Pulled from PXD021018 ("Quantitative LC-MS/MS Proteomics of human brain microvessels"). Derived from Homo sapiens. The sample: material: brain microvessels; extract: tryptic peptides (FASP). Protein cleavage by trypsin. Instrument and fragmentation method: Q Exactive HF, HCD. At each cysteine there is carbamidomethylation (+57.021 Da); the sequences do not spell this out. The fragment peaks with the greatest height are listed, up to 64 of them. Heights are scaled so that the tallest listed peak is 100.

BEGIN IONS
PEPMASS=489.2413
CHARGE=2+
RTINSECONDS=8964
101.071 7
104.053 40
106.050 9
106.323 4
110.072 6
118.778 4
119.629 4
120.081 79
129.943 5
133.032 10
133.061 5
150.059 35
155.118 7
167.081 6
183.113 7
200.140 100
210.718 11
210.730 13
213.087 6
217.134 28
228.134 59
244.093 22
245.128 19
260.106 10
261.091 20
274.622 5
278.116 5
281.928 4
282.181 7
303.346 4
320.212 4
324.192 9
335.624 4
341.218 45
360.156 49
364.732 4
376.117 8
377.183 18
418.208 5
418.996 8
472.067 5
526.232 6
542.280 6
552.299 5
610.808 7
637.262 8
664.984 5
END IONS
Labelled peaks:
- 150.059: y1 +M
- 278.116: y2 +Q
- 637.262: y5 +PFD
- 228.134: b2 +NL
- 341.218: b3 +I
- 260.106: y2-H2O
- 261.091: y2-NH3
- 376.117: y3-NH3
- 324.192: b3-NH3
- 200.140: a2
- 217.134: int. PF-CO
- 244.093: int. DQ
- 245.128: int. PF
- 360.156: int. PFD
- 101.071: imm(Q)
- 104.053: imm(M)
- 120.081: imm(F)
Sequence: NLIPFDQM
Probability: 0.95
Formula: C44H68N10O13S
Calculated monoisotopic mass: 976.4688 Da
From protein: ATP synthase peripheral stalk subunit d, mitochondrial (ATP5PD, O75947)
Position in protein: 124-131
Species: Homo sapiens
Specificity: one end was not made by the enzyme
Residues the ladder does not order: N1-L2, P4-D6